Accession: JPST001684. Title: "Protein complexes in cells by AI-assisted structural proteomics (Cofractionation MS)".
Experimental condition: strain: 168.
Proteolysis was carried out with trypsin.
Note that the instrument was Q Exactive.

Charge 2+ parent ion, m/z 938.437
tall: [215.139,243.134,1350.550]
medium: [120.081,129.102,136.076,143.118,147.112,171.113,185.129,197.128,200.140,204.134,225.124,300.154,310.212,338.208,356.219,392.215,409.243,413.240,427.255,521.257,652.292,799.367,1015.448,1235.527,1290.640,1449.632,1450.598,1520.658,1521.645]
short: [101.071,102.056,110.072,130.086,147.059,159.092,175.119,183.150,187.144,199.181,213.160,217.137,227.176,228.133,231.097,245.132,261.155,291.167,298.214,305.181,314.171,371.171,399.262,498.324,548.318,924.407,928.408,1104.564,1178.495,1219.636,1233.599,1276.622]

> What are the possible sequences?
* ELIAVN[+0.9840]GYSEFMESTGK (confidence 99%)

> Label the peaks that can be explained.
102.056 a1, 120.081 imm(F), 129.102 y1-H2O, 130.086 y1-NH3, 136.076 imm(Y), 143.118 AV-CO internal, 147.112 y1, 171.113 AV internal, 185.129 IA internal, 199.181 LI-CO internal, 204.134 y2, 215.139 a2, 225.124 b2-H2O, 227.176 LI internal, 243.134 b2, 298.214 LIA internal, 305.181 y3, 338.208 b3-H2O, 356.219 b3, 392.215 y4, 399.262 a4, 409.243 b4-H2O, 427.255 b4, 521.257 y5, 652.292 y6, 799.367 y7, 928.408 y8, 1015.448 y9, 1178.495 y10, 1235.527 y11, 1350.550 y12, 1449.632 y13, 1520.658 y14

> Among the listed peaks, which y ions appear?
y1, y2, y3, y4, y5, y6, y7, y8, y9, y10, y11, y12, y13 and y14.

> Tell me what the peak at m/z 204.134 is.
mz=204.134; ion=y2; description=the last 2 residues (GK), charge 1+

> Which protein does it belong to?
Uncharacterized HTH-type transcriptional regulator YurK (yurK, O32152), residues 81 to 97.